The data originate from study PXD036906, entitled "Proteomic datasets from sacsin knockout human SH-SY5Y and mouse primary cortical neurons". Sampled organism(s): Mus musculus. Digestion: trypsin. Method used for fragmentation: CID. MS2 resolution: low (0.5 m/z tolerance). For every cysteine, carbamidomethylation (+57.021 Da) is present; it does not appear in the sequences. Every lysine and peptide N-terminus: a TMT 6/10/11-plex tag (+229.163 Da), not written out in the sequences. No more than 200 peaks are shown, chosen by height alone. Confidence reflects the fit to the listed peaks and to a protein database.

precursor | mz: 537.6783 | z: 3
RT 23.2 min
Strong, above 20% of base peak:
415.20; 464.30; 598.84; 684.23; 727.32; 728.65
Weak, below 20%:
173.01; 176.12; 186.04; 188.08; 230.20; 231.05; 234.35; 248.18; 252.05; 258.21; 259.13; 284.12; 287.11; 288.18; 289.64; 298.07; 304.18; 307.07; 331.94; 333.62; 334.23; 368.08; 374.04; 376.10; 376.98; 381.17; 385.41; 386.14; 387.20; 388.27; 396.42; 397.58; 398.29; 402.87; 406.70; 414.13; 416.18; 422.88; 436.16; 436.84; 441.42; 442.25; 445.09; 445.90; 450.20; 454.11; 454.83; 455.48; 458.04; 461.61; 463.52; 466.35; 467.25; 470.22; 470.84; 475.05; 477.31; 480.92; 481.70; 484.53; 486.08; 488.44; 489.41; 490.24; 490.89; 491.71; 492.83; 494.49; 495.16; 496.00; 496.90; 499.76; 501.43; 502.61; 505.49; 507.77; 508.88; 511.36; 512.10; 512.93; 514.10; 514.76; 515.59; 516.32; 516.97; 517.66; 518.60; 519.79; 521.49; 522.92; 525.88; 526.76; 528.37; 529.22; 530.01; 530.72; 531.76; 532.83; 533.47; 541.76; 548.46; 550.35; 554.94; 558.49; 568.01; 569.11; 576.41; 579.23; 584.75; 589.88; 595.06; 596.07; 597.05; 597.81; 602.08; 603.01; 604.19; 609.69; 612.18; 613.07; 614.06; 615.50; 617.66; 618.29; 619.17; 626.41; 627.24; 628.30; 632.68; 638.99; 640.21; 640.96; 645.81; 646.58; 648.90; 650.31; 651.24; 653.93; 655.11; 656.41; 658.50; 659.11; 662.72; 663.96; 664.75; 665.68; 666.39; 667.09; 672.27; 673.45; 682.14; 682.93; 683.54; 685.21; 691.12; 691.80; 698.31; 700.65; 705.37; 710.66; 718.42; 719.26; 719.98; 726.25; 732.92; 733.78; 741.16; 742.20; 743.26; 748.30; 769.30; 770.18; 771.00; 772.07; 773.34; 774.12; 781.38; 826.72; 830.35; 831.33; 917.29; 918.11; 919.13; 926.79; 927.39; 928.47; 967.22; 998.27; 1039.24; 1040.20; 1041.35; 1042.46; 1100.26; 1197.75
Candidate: GQPTAPPKK - 99%
Modifications: only the fixed ones
Matched intensity: 47%
From protein: G protein-coupled receptor kinase 6 (Grk6, O70293)
Organism: Mus musculus
Observed mass: 1610.013 Da
Peak assignments:
- 287.11: b1
- 298.07: b4-H2O 2+
- 376.10: y1
- 376.98: y1 iso1
- 387.20: a2
- 415.20: b2
- 416.18: b2 iso1
- 464.30: y4 2+
- 499.76: y5 2+
- 531.76: precursor-H2O 3+
- 550.35: y6 2+
- 598.84: y7 2+
- 613.07: b4
- 614.06: b4 iso1
- 618.29: b8 2+
- 662.72: y8 2+
- 684.23: b5
- 685.21: b5 iso1
- 830.35: y3
- 831.33: y3 iso1
- 927.39: y4
- 928.47: y4 iso1